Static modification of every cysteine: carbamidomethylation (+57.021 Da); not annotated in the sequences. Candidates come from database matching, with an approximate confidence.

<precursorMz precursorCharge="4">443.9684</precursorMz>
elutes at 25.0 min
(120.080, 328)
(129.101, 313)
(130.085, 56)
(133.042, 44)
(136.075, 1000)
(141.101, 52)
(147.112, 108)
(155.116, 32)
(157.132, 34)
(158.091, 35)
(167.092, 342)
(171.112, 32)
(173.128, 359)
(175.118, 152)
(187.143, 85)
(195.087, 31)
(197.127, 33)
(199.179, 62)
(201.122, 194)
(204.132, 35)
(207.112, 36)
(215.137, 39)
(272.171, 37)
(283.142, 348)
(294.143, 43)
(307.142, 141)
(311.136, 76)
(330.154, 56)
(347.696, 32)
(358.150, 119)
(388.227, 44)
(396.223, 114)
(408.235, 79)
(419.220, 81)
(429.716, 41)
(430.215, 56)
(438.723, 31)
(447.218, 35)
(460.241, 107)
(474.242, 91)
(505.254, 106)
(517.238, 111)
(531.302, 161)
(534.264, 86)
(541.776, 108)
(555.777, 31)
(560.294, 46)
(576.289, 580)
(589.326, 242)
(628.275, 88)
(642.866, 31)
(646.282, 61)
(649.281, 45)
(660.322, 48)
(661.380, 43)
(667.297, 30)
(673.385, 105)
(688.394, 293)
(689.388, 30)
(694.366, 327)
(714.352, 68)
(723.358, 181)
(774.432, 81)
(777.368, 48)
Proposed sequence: KFEEDKVAYENLCK
Confidence: 0.99
Other possibilities: -
Chemical formula: C78H121N19O26S | Precursor mass error: -0.3 ppm | Explained intensity: 33% | Bond coverage: 8 of 13 | Protein match: Heat shock protein 90 (hsp-90, Q18688) | Precursor neutral mass: 1771.844 Da | Order not fixed by the main ion series: K1-E4, E10-L12
Annotation: 120.08 immonium F; 129.10 y1-18; 130.09 y1-17; 133.04 immonium C(cam); 136.08 immonium Y; 147.11 y1; 307.14 y2; 429.72 b7-18(2+); 430.22 b7-17(2+); 438.72 b7(2+); 474.24 b8(2+); 517.24 b4-17; 534.26 b4; 555.78 b9(2+); 646.28 y5-17; 649.28 b5; 777.37 b6

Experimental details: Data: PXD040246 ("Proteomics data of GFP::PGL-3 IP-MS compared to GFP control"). The sample is from Caenorhabditis elegans. Sample details: material: embryos; treatment: heat stress (26 °C); extract: GFP-Trap immunoprecipitation. The proteins were cleaved with trypsin. The measurements used Orbitrap Exploris 480 as the mass spectrometer and HCD for fragmentation.